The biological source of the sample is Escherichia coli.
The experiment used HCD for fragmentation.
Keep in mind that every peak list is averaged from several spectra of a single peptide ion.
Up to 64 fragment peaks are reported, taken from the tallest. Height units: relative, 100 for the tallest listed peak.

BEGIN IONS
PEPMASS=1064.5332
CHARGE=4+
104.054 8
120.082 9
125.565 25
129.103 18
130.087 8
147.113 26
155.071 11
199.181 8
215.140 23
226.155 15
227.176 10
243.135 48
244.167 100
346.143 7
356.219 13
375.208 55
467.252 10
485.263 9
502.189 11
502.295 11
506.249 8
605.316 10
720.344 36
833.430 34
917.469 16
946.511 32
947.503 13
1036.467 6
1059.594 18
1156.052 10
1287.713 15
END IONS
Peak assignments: immonium M at 104.054, immonium F at 120.082, y1-H2O at 129.103, y1-NH3 at 130.087, y1 at 147.113, internal LL-CO at 199.181, a2 at 215.140, y2-H2O at 226.155, internal LL at 227.176, b2 at 243.135, y2 at 244.167, internal DVM at 346.143, b3 at 356.219, y3 at 375.208, b4-H2O at 467.252, b4 at 485.263, y4 at 506.249, y5 at 605.316, y6 at 720.344, y7 at 833.430, y8 at 946.511, y8 isotope at 947.503, y9 at 1059.594, y11 at 1287.713
Interpretation: ELLEMEGFN[+0.9840]VIVAHDGEQALDLLDDSIDLLLLDVMMPK
P(correct): 90%
Modified residues: deamidation on N9; Chemical formula: C188H304N42O63S3; Bond coverage: 13 of 37; Source protein: Transcriptional regulatory protein CpxR (cpxR, P0AE88); Location: 19-56; Species: Escherichia coli; Stretches of unproven order: E1-L2, M5-I27, D28-L29